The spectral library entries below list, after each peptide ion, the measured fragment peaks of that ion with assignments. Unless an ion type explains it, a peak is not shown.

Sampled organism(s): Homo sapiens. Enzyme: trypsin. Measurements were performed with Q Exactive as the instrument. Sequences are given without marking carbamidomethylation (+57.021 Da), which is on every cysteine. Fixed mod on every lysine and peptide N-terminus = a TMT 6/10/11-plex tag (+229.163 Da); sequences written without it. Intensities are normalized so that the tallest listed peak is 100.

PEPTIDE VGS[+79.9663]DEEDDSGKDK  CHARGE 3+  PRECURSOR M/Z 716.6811
* 230.170 -> 100.0 "cleaved tag"
* 301.243 -> 17.1 "a1"
* 329.237 -> 15.5 "b1"
* 376.275 -> 35.5 "y1"
* 386.258 -> 7.7 "b2"
* 453.294 -> 4.7 "y4++"
* 455.280 -> 9.1 "b3-H3PO4"
* 473.292 -> 3.3 "y2-H2O"
* 491.301 -> 8.1 "y2"
* 496.809 -> 31.8 "y5++"
* 554.323 -> 15.2 "y6++"
* 570.307 -> 22.7 "b4-H3PO4"
* 611.834 -> 3.7 "y7++"
* 617.342 -> 5.5 "internal DSGK"
* 676.358 -> 3.0 "y8++"
* 684.021 -> 29.9 "precursor-H3PO4+++"
* 699.347 -> 5.4 "b5-H3PO4"
* 731.873 -> 5.0 "y9-H2O++"
* 740.876 -> 6.8 "y9++"
* 798.393 -> 3.8 "y10++"
* 837.894 -> 6.5 "b12-H3PO4++"
* 861.412 -> 8.8 "y12-H3PO4++"
* 943.414 -> 9.7 "b7-H3PO4"
* 1058.444 -> 12.0 "b8-H3PO4"
Posterior probability: 0.99